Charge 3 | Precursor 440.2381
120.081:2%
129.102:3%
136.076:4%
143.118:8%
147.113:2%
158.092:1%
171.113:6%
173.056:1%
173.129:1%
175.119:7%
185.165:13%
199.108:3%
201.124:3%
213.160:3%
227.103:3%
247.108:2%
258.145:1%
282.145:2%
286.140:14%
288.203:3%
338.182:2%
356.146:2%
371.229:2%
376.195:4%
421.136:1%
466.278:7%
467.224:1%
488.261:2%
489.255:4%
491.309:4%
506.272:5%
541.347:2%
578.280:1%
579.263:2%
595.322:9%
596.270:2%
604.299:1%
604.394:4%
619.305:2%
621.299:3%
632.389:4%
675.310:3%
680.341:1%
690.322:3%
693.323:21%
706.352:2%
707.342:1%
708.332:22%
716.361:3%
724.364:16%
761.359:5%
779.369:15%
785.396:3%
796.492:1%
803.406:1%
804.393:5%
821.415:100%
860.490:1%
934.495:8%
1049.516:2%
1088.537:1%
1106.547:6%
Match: VLGDLPEEYRK (0.99)
Mods: none | Chemical formula: C59H95N15O19 | Error: -0.3 ppm | Share of listed intensity explained: 60% | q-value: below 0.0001 | From protein: NADH dehydrogenase [ubiquinone] iron-sulfur protein 4, mitochondrial (g.10313, A0A1B6GVE2) | Protein positions: 82-92 | Observed mass: 1317.692 Da | Order not shown by the fragments: V1-L2, G3-D4, Y9-R10
Ions assigned: 821.415 [y6], 724.364 [y5], 286.140 [int LGD], 185.165 [a2], 595.322 [y4], 934.495 [y7], 143.118 [int LG-CO], 466.278 [y3], 171.113 [int LG], 1106.547 [y9], 804.393 [y6-NH3], 136.076 [immonium Y], 227.103 [int PE], 675.310 [int PEEYR], 129.102 [y1-H2O], 199.108 [int PE-CO], 213.160 [b2], 147.113 [y1], 706.352 [y5-H2O], 356.146 [int PEE], 803.406 [y6-H2O], 707.342 [y5-NH3], 1088.537 [y9-H2O], 173.056 [int GD]

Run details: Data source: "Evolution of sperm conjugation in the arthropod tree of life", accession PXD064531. Conditions of this sample: organism: Cuerna striata; material: spermatostyles (pooled from several males); extract: SDS-PAGE gel slice, in-gel tryptic digest; fraction: gel slice 3. Cleavage enzyme: trypsin. Measured on Orbitrap Fusion Lumos.